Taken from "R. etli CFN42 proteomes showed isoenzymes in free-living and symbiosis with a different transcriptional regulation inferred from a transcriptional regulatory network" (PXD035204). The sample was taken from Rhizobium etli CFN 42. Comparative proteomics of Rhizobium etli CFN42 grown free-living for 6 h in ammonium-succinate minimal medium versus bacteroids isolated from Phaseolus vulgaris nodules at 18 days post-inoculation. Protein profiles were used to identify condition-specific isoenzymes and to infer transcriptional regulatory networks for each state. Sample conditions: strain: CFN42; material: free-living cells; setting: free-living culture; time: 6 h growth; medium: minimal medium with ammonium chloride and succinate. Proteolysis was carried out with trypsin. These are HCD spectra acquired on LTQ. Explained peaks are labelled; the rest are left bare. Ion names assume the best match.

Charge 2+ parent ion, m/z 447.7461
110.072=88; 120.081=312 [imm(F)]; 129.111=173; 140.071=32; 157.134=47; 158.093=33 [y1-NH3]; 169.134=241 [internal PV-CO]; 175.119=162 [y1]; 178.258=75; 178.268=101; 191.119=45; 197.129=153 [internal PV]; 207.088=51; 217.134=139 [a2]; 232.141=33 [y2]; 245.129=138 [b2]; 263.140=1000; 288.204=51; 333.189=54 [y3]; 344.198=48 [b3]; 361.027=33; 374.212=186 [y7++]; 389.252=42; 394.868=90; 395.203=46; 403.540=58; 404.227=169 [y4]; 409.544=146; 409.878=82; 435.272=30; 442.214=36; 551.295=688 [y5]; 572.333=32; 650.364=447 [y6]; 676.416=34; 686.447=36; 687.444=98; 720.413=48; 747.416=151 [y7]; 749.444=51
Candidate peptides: {"FPVFATGR": "almost certain, 99%"}
Modified residues: none; Chemical formula: C43H63N11O10; Theoretical neutral mass: 893.4759 Da; Precursor mass error: +1.9 ppm; Share of listed intensity explained: 54%; Bonds covered: 7 of 7; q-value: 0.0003; Residues whose order the peaks leave open: none